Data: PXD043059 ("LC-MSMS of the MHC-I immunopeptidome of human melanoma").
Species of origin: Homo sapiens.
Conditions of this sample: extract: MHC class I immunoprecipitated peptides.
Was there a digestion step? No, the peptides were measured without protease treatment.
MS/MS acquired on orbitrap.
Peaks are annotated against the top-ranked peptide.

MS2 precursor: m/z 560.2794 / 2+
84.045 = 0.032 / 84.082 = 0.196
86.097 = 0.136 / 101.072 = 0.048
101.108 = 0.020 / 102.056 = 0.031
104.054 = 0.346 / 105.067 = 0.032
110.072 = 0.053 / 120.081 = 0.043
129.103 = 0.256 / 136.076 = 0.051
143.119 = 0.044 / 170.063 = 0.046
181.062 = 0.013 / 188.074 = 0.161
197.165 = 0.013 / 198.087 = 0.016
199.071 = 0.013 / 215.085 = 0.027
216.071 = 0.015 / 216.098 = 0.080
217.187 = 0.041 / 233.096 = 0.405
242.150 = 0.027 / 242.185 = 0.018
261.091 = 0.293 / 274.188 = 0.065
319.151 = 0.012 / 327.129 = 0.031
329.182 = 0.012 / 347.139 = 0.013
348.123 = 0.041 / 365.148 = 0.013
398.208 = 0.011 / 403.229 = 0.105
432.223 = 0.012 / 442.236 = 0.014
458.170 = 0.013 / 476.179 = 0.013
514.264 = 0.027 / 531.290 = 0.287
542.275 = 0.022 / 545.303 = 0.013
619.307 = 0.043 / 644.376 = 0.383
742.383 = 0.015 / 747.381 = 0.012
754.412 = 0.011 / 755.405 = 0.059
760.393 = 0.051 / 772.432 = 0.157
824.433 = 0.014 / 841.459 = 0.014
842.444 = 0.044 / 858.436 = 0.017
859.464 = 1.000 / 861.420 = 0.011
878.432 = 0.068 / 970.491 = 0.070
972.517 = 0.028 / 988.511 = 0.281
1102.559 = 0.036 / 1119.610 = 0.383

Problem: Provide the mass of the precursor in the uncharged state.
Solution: Evaluating 2 × (m/z − 1.00728) gives 1118.544 Da.

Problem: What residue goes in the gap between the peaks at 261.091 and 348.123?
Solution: Gap: 87.032 | Match: serine (S) | Residue mass: 87.032

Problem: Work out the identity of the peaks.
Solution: y7 = 859.46; a2 = 233.10; y5 = 644.38; immonium M = 104.05; b2 = 261.09; y4 = 531.29; y8 = 988.51; y6 = 772.43; immonium L/I = 86.10; y3 = 403.23; SQ internal = 216.10; y8-H2O = 970.49; y2 = 274.19; y6-NH3 = 755.41; immonium Q = 101.07; y7-NH3 = 842.44; b3 = 348.12; immonium E-H2O = 84.05; immonium E = 102.06; QL internal = 242.15; y4-NH3 = 514.26; SQ-H2O internal = 198.09; y7-H2O = 841.46; b4-H2O = 458.17; b4 = 476.18; SQL internal = 329.18

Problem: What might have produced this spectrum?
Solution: MESQLQERV
Certainty: confident

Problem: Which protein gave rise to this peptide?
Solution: E3 ubiquitin-protein ligase BRE1A (RNF20, Q5VTR2), residues 170 to 178.